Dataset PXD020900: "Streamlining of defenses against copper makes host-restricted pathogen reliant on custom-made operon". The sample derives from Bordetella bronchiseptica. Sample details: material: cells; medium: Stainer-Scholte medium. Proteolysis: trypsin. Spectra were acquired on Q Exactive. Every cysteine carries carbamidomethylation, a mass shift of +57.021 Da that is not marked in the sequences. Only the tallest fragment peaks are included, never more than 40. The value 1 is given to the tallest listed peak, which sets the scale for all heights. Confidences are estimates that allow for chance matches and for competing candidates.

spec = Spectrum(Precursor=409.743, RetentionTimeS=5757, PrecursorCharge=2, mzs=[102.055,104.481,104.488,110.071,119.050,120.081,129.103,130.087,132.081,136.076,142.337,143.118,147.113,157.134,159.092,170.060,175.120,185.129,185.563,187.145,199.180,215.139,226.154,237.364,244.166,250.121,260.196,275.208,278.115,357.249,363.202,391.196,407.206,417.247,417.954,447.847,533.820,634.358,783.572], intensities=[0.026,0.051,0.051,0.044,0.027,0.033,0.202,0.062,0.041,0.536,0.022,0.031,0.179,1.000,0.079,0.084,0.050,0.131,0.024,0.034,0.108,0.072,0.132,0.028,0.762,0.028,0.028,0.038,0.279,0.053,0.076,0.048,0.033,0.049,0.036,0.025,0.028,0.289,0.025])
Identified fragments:
m/z 147.113: y1 +K
m/z 244.166: y2 +P
m/z 357.249: y3 +L
m/z 634.358: y6 +GGY
m/z 185.129: b2 +AL
m/z 129.103: y1-H2O
m/z 130.087: y1-NH3
m/z 226.154: y2-H2O
m/z 157.134: a2
m/z 278.115: int(GGY)
m/z 391.196: int(LGGY)
m/z 136.076: imm(Y)
Best candidate: ALGGYLPK (0.95)
Modifications: none | Formula: C39H63N9O10 | Matched intensity: 76% | Residues whose order the peaks leave open: A1-L2, G3-Y5